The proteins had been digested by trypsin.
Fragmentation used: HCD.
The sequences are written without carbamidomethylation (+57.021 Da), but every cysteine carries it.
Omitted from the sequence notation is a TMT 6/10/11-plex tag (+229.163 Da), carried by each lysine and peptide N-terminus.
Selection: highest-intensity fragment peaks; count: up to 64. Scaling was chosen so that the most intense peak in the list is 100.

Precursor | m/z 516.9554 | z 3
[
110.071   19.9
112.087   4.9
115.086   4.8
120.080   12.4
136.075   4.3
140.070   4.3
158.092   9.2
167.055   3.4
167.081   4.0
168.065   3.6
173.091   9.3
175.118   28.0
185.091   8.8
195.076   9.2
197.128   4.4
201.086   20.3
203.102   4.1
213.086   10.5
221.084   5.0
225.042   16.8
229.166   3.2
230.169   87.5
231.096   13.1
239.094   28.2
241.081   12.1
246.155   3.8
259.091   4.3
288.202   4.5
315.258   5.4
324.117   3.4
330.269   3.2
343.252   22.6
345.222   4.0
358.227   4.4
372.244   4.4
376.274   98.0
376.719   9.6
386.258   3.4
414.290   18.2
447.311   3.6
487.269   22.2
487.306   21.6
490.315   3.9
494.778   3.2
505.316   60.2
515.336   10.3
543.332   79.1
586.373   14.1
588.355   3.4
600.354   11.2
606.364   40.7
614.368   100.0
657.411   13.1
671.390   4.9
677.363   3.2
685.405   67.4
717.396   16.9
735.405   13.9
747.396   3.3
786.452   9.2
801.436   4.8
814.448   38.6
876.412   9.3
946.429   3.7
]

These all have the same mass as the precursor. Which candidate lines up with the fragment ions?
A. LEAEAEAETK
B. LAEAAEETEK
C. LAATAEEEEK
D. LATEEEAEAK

B.

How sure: 0.99
Peak assignments:
internal AE-CO: 173.09
internal AE: 201.09
internal ET-CO: 203.10
internal ET-H2O: 213.09
intact tag: 230.17
internal ET: 231.10
internal EE-H2O: 241.08
internal EE: 259.09
a1: 315.26
b1: 343.25
y1: 376.27
b2: 414.29
y2-H2O: 487.31
y2: 505.32
a3: 515.34
b3: 543.33
a4: 586.37
y3-H2O: 588.36
y3: 606.36
b4: 614.37
a5: 657.41
b5: 685.41
y4-H2O: 717.40
y4: 735.41
a6: 786.45
b6: 814.45